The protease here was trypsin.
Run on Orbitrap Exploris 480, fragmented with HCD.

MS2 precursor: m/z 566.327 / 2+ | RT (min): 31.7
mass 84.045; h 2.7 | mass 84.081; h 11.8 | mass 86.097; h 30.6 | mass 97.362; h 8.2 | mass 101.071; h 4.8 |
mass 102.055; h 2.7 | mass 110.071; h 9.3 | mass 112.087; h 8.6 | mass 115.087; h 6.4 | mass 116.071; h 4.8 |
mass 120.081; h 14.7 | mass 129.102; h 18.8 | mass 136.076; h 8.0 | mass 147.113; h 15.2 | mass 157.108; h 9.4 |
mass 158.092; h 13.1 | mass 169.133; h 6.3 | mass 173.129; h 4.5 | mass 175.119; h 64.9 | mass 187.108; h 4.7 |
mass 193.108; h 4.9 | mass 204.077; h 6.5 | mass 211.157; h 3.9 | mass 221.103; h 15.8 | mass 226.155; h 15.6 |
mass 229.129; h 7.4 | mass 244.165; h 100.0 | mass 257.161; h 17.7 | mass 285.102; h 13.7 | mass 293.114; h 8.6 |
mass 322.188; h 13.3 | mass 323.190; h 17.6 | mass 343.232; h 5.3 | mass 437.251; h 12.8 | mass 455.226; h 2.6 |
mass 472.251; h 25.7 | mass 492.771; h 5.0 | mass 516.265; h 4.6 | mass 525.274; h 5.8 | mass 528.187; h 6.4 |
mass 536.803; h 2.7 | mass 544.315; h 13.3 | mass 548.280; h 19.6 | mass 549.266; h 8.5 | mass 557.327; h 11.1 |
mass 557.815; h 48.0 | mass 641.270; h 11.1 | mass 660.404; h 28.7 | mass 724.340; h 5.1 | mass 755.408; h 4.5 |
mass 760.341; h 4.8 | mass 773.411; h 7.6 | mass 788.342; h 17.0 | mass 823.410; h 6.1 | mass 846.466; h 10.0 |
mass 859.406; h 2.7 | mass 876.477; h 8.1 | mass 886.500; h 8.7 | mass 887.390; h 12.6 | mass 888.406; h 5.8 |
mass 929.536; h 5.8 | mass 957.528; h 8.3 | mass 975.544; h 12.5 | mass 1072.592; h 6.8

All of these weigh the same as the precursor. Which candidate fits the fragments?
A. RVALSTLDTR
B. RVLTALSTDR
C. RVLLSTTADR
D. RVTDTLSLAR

D

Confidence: 99%
Assignments: y1 = 175.12, p-17^2 = 557.82, imm. L/I = 86.10, y6 = 660.40, b4 = 472.25, y6-17^2 = 322.19, y1-17 = 158.09, y9 = 975.54, p-18^2 = 557.33, y1-18 = 157.11, b8 = 886.50, imm. R-17 = 112.09, b9 = 957.53, y8 = 876.48, b7 = 773.41, y2-17 = 229.13, a9 = 929.54, b7-18 = 755.41, b4-17 = 455.23
Probably mixed in: M[+15.9949]HGGEIFVPK (2+, m/z 565.79): y1 = 147.11, y2 = 244.17, b2 = 285.10, y3 = 343.23, b5 = 528.19, b6 = 641.27, b7 = 788.34, y8 = 846.47